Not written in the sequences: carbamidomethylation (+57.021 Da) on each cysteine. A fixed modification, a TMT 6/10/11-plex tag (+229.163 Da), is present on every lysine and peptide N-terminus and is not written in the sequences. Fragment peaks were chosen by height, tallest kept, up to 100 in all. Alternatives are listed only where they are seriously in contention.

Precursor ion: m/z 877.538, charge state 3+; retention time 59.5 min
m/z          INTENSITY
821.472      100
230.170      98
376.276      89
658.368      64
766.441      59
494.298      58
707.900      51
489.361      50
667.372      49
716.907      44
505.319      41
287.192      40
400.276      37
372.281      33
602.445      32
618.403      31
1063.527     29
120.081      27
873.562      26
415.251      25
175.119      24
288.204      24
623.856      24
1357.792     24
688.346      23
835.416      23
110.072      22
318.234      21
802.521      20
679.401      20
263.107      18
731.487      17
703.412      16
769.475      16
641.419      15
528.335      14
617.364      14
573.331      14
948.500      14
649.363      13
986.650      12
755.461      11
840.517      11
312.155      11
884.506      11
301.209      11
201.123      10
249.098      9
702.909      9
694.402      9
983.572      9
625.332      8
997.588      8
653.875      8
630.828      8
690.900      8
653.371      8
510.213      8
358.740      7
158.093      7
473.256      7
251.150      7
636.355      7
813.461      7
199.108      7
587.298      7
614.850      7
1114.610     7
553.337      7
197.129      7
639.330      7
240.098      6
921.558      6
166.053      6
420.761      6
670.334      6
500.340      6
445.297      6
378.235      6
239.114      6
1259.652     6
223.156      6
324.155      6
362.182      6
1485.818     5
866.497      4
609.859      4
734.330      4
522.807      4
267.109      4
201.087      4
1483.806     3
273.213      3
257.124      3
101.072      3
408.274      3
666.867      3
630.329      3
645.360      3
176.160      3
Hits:
1. KEVGDGTTSVVIIAAELLK | firm
Modified residues: only the fixed ones
Molecular formula: C110[13C]12H211N24[15N]3O35
Theoretical neutral mass: 2629.5875 Da
Explained intensity: 42%
Cleavages seen: 16 of 18
Observed mass: 2629.592 Da
Order not shown by the fragments: K1-E2, G4-D5
Matched peaks: whole tag = 230.17; y1 = 376.28; b9-H2O 2+ = 658.37; b11 2+ = 766.44; b5 2+ = 494.30; b10-H2O 2+ = 707.90; y2 = 489.36; b9 2+ = 667.37; b10 2+ = 716.91; y3 = 602.45; y6 = 873.56; b8 2+ = 623.86; y5 = 802.52; y4 = 731.49; b7 2+ = 573.33; y7 = 986.65; b2 2+ = 358.74; b8-H2O 2+ = 614.85; b6 2+ = 522.81; b3 2+ = 408.27

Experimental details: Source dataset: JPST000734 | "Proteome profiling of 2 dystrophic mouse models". This sample is of Mus musculus origin. Sample conditions: strain: C57BL/6 background; material: tibialis anterior muscle; health: mixed: healthy and Duchenne muscular dystrophy models; time: 16 weeks of age; multiplexed genotypes: wild type, mdx, mdx52 (3 mice each); fraction: IEF fraction 54. Cleaved with trypsin. Tandem mass spectra were obtained on Q Exactive by means of HCD fragmentation.